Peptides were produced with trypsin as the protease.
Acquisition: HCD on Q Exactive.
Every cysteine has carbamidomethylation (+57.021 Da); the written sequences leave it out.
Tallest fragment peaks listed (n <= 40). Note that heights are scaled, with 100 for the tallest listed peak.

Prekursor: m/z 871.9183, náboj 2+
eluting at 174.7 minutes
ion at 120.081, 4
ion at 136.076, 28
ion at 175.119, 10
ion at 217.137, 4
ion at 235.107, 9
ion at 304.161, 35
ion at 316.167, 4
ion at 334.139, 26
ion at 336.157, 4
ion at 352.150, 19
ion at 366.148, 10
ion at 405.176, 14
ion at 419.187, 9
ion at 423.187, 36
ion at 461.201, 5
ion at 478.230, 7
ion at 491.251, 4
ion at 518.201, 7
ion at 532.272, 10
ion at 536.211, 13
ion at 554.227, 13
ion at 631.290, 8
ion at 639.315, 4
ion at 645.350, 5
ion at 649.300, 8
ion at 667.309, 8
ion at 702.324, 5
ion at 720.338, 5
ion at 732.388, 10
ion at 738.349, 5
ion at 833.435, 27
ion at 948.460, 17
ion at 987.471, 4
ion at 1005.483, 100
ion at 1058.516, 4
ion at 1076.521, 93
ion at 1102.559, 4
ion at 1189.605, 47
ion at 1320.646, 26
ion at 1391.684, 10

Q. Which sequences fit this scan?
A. STYAMLAGDTSILDER
ID confidence: 0.99
Alternatives: none

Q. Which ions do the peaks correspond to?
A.
imm. Y: 136.08
y1: 175.12
internal YA: 235.11
y2: 304.16
internal AML: 316.17
b3-H2O: 334.14
internal TYA: 336.16
b3: 352.15
internal YAM: 366.15
b4-H2O: 405.18
y3: 419.19
b4: 423.19
y4: 532.27
b5-H2O: 536.21
b5: 554.23
a6: 639.32
y5: 645.35
b6-H2O: 649.30
b6: 667.31
b7-H2O: 720.34
y6: 732.39
b7: 738.35
y7: 833.44
y8: 948.46
y9-H2O: 987.47
y9: 1005.48
y10-H2O: 1058.52
y10: 1076.52
y11: 1189.61
y12: 1320.65
y13: 1391.68